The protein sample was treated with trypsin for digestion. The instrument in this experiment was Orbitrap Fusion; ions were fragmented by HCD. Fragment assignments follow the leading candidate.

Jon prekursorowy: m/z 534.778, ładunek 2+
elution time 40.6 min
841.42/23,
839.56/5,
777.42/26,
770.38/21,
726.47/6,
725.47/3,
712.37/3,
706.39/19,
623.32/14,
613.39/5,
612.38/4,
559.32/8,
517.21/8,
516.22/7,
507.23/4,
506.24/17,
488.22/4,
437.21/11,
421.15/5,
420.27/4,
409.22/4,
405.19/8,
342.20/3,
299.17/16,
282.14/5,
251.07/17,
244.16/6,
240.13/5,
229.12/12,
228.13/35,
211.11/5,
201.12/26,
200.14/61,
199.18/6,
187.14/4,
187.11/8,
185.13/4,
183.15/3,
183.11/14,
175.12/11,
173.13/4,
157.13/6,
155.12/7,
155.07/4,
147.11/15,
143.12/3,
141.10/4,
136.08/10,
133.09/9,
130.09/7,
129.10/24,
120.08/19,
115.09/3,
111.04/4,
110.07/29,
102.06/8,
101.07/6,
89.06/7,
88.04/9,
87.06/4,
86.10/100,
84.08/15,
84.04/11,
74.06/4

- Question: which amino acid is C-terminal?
  That is arginine (R).

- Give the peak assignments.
  175.12,y1 +R
623.32,y5
770.38,y6 +F
841.42,y7 +A
228.13,b2 +NL
299.17,b3 +A
559.32,y5-CH4SO
706.39,y6-CH4SO
777.42,y7-CH4SO
211.11,b2-NH3
282.14,b3-NH3
87.06,a1
200.14,a2
157.13,int LA-CO
173.13,int SL-CO
183.11,int SL-H2O
185.13,int LA
201.12,int SL
74.06,imm T
86.10,imm L/I
120.08,imm F

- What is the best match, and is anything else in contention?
  NLAFSLM(ox)TR
How sure: almost certain

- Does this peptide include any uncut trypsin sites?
  No missed cleavages.

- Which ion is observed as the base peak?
  Ion: imm L/I. m/z: 86.10. Corresponds to the immonium ion of leucine or isoleucine.